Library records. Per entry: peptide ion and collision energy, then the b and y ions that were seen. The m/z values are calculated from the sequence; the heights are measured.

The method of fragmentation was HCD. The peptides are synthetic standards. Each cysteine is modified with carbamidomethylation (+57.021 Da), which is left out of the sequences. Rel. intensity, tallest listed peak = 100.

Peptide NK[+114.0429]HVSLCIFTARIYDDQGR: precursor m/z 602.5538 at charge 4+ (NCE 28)
175.119 3 y1
297.161 2 b4(2+)
340.677 2 b5(2+)
357.188 2 b2
360.199 11 y3
397.219 5 b6(2+)
447.890 2 y11(3+)
475.226 7 y4
477.235 18 b7(2+)
494.247 4 b3
533.777 5 b8(2+)
538.928 3 y13(3+)
547.273 9 y9(2+)
593.315 8 b4
597.797 40 y10(2+)
671.331 100 y11(2+)
680.347 6 b5
684.342 4 y17(3+)
727.873 47 y12(2+)
765.055 6 y18(3+)
793.432 6 b6
807.888 32 y13(2+)
864.430 6 y14(2+)
907.946 7 y15(2+)
953.462 10 b7
957.481 2 y16(2+)
1066.546 3 b8

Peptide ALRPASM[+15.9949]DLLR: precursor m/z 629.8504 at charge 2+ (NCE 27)
175.119 44 y1
185.128 6 b2
288.203 3 y2
341.230 70 b3
401.287 100 y3
429.711 6 b8(2+)
459.739 16 y8(2+)
486.253 11 b9(2+)
542.795 4 b10(2+)
750.381 4 y6
858.414 63 b8
918.471 64 y8
971.498 19 b9
1084.582 24 b10

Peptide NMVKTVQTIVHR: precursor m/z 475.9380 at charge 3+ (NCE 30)
156.593 2 y2(2+)
175.119 28 y1
206.127 4 y3(2+)
262.669 7 y4(2+)
312.178 31 y2
313.193 7 y5(2+)
337.189 6 b6(2+)
401.218 3 b7(2+)
411.246 100 y3
473.254 12 b4
477.280 9 y8(2+)
524.330 45 y4
541.327 13 y9(2+)
574.302 9 b5
625.378 81 y5
673.370 15 b6
753.437 33 y6
801.429 7 b7
852.505 10 y7
902.476 8 b8
953.553 13 y8

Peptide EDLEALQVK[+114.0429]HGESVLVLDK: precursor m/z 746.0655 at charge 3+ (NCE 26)
147.113 8 y1
245.077 29 b2
262.140 11 y2
358.161 16 b3
375.224 13 y3
474.292 8 y4
487.203 5 b4
548.803 9 y10(2+)
558.241 9 b5
587.376 3 y5
669.872 21 y11(2+)
719.407 29 y12(2+)
773.477 5 y7
783.436 42 y13(2+)
799.383 4 b7
839.978 65 y14(2+)
875.497 100 y15(2+)
940.018 69 y16(2+)
959.541 13 y9
996.560 25 y17(2+)
1054.073 5 y18(2+)
1096.600 9 y10

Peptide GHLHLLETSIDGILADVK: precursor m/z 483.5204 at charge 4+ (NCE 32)
147.113 23 y1
195.088 7 b2
246.181 46 y2
273.168 14 y5(2+)
279.661 3 b5(2+)
308.172 3 b3
330.179 3 b9(3+)
336.203 8 b6(2+)
361.208 14 y3
400.724 16 b7(2+)
432.245 48 y4
445.231 9 b4
451.248 12 b8(2+)
494.764 23 b9(2+)
545.329 100 y5
551.306 3 b10(2+)
558.315 16 b5
608.820 9 b11(2+)
637.330 15 b12(2+)
658.413 4 y6
671.399 13 b6
715.435 10 y7
800.441 14 b7
830.462 9 y8
901.489 4 b8
988.521 11 b9
1273.654 6 b12

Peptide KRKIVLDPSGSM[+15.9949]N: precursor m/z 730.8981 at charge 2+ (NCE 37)
133.061 6 y1
280.096 22 y2
285.203 4 b2
367.128 7 y3
413.298 6 b3
424.150 4 y4
427.285 6 b7(2+)
475.811 2 b8(2+)
511.182 3 y5
519.327 4 b9(2+)
526.382 6 b4
547.838 5 b10(2+)
591.354 10 b11(2+)
608.234 28 y6
625.451 11 b5
664.871 2 b12(2+)
723.261 3 y7
738.535 16 b6
853.562 100 b7
950.615 2 b8
1037.647 4 b9
1094.668 8 b10
1181.700 3 b11

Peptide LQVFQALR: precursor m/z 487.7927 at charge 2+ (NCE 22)
175.119 4 y1
242.150 93 b2
288.203 3 y2
317.687 1 y5(2+)
341.218 20 b3
359.240 6 y3
367.221 2 y6(2+)
431.251 11 y7(2+)
487.299 15 y4
488.287 40 b4
634.367 46 y5
733.436 100 y6
861.494 3 y7

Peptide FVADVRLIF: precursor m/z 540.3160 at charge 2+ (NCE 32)
166.086 10 y1
247.144 22 b2
279.170 1 y2
318.181 2 b3
548.355 4 y4
647.424 53 y5
688.378 2 b6
762.451 17 y6
801.462 6 b7
833.488 100 y7
914.546 3 b8
932.556 10 y8

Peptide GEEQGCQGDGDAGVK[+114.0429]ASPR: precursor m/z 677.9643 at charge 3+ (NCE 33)
175.119 6 y1
187.071 65 b2
272.172 32 y2
316.114 20 b3
336.693 22 y5(2+)
359.204 51 y3
386.227 12 y6(2+)
414.738 10 y7(2+)
430.241 84 y4
444.173 7 b4
450.257 15 y8(2+)
501.194 4 b5
507.770 4 y9(2+)
536.281 8 y10(2+)
593.794 5 y11(2+)
622.305 21 y12(2+)
661.225 4 b6
672.379 100 y5
686.334 8 y13(2+)
766.350 9 y14(2+)
771.447 22 y6
789.283 2 b7
794.860 23 y15(2+)
828.469 68 y7
858.890 3 y16(2+)
899.506 41 y8
1014.533 12 y9
1071.554 29 y10
1133.380 2 b11
1186.581 14 y11
1243.603 34 y12
1261.439 1 b13
1371.661 6 y13

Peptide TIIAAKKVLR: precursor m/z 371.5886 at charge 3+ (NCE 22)
215.139 8 b2
357.753 4 y6(2+)
387.271 2 y3
393.271 13 y7(2+)
449.813 100 y8(2+)
506.355 8 y9(2+)
515.366 2 y4
714.498 1 y6

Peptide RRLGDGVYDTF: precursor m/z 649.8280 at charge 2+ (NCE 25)
299.675 10 b5(2+)
516.765 100 b9(2+)
567.289 5 b10(2+)
598.342 15 b5

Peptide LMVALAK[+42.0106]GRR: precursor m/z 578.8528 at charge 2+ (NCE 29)
175.119 90 y1
245.132 100 b2
344.200 45 b3
371.738 7 y6(2+)
388.242 9 y3
407.256 21 y7(2+)
415.237 32 b4
456.791 43 y8(2+)
522.311 32 y9(2+)
528.321 6 b5
558.347 21 y4
599.359 9 b6
629.384 26 y5
742.468 9 y6
813.505 36 y7
912.574 26 y8
982.587 59 b9

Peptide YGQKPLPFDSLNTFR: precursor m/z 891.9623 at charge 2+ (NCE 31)
175.119 4 y1
221.092 9 b2
322.187 1 y2
349.151 34 b3
423.235 2 y3
477.246 6 b4
537.278 2 y4
548.775 4 y9(2+)
574.298 4 b5
653.843 1 y11(2+)
687.382 13 b6
717.891 13 y12(2+)
737.394 22 y6
810.431 2 y14(2+)
852.421 4 y7
999.489 2 y8
1046.531 3 b9
1096.542 40 y9
1209.626 6 y10
1306.679 100 y11
1434.774 3 y12

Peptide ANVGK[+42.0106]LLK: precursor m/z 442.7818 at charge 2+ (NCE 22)
147.113 18 y1
186.087 74 b2
260.197 11 y2
285.156 17 b3
342.177 2 b4
350.242 10 y6(2+)
373.281 10 y3
407.263 10 y7(2+)
512.283 2 b5
543.386 14 y4
600.408 100 y5
625.367 3 b6
699.476 77 y6
738.451 4 b7
813.519 6 y7